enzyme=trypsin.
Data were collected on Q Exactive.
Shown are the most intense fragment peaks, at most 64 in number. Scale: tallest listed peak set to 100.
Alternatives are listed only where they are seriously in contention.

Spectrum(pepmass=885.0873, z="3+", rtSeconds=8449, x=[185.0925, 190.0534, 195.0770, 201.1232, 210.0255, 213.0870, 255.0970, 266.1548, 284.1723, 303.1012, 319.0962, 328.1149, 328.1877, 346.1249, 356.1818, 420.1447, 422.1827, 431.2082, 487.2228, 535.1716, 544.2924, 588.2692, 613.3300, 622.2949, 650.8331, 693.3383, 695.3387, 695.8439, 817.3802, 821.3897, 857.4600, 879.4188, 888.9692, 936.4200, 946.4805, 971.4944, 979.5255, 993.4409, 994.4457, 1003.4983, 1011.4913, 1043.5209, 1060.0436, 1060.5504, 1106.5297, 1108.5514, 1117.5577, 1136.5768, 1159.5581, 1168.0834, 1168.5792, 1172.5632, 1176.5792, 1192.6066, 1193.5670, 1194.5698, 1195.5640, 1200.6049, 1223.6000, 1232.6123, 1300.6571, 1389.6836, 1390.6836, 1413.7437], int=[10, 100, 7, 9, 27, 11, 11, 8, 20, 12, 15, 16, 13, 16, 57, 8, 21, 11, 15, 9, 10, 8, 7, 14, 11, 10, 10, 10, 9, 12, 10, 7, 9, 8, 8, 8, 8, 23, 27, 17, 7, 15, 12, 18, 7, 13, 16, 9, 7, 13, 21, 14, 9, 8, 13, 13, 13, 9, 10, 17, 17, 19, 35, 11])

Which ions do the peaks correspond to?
{"b1": 190.0534, "y20++ isotope": 1168.5792, "y2": 284.1723, "y18++ isotope": 1060.5504, "y17++": 1003.4983, "y11": 1300.6571, "y21++": 1232.6123, "y19++": 1117.5577, "int(ETD-H2O)": 328.1149, "int(ETD)": 346.1249, "y9": 1043.5209, "b2": 319.0962, "y10": 1172.5632, "y20++": 1168.0834, "y19-H2O++": 1108.5514, "y18++": 1060.0436, "y3": 431.2082, "y12": 1413.7437, "y11++": 650.8331, "b2-CH4SO": 255.0970, "y7": 857.4600, "y21-H2O++": 1223.6000, "y4": 544.2924, "b4": 535.1716, "y15++": 888.9692, "y21-CH4SO++": 1200.6049, "int(TV)": 201.1232, "y9-CH4SO": 979.5255, "y16++": 946.4805, "b3": 420.1447, "y20-NH3++": 1159.5581, "p-NH3+++": 879.4188}

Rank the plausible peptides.
1) (ac)-M(ox)ETDLNDYTVIKEGEAEILM(ox)HK [99%]

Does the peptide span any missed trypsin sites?
Cleavage did not occur after K12; the total is 1.

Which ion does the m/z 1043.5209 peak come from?
For m/z 1043.5209, the assignment is y9: the last 9 residues (GEAEILMHK), charge 1+.

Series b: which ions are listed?
b1, b2, b3 and b4.